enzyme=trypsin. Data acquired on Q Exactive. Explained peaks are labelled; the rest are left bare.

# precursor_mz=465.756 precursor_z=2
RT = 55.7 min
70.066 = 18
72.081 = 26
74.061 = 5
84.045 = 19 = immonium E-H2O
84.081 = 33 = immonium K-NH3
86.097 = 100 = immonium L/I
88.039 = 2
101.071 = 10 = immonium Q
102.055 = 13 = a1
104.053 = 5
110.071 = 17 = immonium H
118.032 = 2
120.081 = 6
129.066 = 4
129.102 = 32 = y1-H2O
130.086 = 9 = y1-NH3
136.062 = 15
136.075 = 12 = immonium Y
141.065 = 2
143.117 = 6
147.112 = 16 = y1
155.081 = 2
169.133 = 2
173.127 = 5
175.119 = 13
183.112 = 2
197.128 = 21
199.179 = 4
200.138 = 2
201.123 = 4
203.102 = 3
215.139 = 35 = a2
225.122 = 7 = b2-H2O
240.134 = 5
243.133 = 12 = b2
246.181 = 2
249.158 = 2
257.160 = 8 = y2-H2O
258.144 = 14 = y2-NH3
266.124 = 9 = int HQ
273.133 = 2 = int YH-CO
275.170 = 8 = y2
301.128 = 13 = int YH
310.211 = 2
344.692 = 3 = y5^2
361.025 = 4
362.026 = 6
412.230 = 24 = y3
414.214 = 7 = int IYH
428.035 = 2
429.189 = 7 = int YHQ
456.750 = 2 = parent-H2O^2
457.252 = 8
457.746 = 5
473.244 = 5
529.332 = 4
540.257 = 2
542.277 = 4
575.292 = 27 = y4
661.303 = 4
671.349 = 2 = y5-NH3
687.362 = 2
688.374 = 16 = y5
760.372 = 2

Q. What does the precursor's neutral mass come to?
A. By the relation M = (m/z − 1.00728) × 2, M is 929.497 Da.

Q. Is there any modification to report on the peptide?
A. No reportable modification.

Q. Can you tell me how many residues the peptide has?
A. 7 residues long.

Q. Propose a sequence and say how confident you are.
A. ELIYHQK
Conf.: 0.99
Close rivals: none